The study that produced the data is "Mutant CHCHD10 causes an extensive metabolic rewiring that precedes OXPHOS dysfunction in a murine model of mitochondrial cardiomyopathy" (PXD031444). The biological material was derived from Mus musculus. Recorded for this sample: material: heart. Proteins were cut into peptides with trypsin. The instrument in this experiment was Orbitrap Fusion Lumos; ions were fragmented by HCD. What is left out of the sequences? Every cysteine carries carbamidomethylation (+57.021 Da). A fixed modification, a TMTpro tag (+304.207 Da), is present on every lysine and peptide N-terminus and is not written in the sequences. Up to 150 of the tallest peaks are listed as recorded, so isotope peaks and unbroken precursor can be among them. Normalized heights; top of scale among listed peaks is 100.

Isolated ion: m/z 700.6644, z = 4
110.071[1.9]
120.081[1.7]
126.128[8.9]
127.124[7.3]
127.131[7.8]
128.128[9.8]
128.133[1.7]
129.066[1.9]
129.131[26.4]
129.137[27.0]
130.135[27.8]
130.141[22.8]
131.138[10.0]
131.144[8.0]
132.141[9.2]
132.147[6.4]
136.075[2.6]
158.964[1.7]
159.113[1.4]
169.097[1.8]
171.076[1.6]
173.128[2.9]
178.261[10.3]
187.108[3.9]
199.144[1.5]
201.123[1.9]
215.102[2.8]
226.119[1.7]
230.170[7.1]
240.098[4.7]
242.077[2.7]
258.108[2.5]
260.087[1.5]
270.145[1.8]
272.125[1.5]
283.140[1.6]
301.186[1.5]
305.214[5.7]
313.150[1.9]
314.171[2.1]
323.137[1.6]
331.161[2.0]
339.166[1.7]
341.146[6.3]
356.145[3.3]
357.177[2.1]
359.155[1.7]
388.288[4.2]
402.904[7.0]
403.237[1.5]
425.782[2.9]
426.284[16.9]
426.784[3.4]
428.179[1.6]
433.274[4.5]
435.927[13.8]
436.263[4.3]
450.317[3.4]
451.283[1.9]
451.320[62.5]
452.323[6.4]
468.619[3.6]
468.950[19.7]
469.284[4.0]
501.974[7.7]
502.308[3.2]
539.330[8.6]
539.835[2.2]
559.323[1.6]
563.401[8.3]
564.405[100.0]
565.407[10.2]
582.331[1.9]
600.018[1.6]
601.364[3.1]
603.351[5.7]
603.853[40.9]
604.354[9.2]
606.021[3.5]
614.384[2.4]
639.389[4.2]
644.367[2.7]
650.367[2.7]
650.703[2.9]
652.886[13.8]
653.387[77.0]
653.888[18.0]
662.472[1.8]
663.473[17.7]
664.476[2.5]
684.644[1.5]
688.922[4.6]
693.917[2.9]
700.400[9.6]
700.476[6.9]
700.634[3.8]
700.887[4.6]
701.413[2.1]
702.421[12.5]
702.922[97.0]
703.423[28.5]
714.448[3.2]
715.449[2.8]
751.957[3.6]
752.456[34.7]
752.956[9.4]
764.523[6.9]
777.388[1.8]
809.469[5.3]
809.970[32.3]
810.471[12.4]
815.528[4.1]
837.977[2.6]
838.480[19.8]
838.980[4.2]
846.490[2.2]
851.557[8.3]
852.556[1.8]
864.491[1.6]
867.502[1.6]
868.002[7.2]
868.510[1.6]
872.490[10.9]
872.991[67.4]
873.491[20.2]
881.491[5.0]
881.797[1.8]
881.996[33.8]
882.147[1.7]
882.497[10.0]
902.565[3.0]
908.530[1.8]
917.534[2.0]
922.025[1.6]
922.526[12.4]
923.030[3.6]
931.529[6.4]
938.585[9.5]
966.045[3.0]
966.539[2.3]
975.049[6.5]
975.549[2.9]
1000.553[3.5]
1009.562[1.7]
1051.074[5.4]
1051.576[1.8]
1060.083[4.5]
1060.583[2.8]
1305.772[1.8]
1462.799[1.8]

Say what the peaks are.
451.320 [y1] | 564.405 [y2] | 663.473 [y3] | 764.523 [y4] | 938.585 [y6] | 851.557 [b3] | 426.284 [b3++] | 539.330 [b5++] | 603.853 [b6++] | 1305.772 [b7] | 653.387 [b7++] | 702.922 [b8++] | 752.456 [b9++] | 809.970 [b10++] | 838.480 [b11++] | 881.996 [b12++] | 931.529 [b13++] | 975.049 [b14++] | 693.917 [b8-H2O++] | 872.991 [b12-H2O++] | 922.526 [b13-H2O++] | 966.045 [b14-H2O++] | 1009.562 [b15-H2O++] | 1060.083 [b16-H2O++] | 159.113 [int SV-CO] | 169.097 [int SV-H2O] | 173.128 [int TV-CO] | 187.108 [int SV] | 199.144 [int VV] | 201.123 [int TV] | 215.102 [int VD] | 242.077 [int DGS-H2O] | 260.087 [int DGS] | 272.125 [int VDG] | 314.171 [int VVD] | 331.161 [int GSVS] | 356.145 [int PEE] | 359.155 [int VDGS] | 305.214 [whole tag] | 126.128 [reporter ion] | 127.124 [reporter ion] | 127.131 [reporter ion] | 128.128 [reporter ion] | 128.133 [reporter ion] | 129.131 [reporter ion] | 129.137 [reporter ion] | 130.135 [reporter ion] | 130.141 [reporter ion] | 131.138 [reporter ion] | 131.144 [reporter ion] | 132.141 [reporter ion] | 132.147 [reporter ion] | 426.784 [b3++ isotope] | 452.323 [y1 isotope] | 539.835 [b5++ isotope] | 565.407 [y2 isotope] | 604.354 [b6++ isotope] | 653.888 [b7++ isotope] | 664.476 [y3 isotope] | 703.423 [b8++ isotope] | 752.956 [b9++ isotope] | 810.471 [b10++ isotope] | 838.980 [b11++ isotope] | 852.556 [b3 isotope] | 873.491 [b12-H2O++ isotope] | 882.497 [b12++ isotope] | 923.030 [b13-H2O++ isotope] | 966.539 [b14-H2O++ isotope] | 975.549 [b14++ isotope] | 1060.583 [b16-H2O++ isotope]

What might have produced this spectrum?
GGKPEEVVVDGSVSSTVLK (99%)

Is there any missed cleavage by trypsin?
None.

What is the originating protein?
Collagen alpha-1(XIV) chain (Col14a1, Q80X19), residues 393 to 411.

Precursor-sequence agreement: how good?
The calculated value is m/z 700.6626, and the resulting error is +2.6 ppm.

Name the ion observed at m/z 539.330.
The peak at m/z 539.330 comes from b5++, that is, the first 5 residues (GGKPE), charge 2+.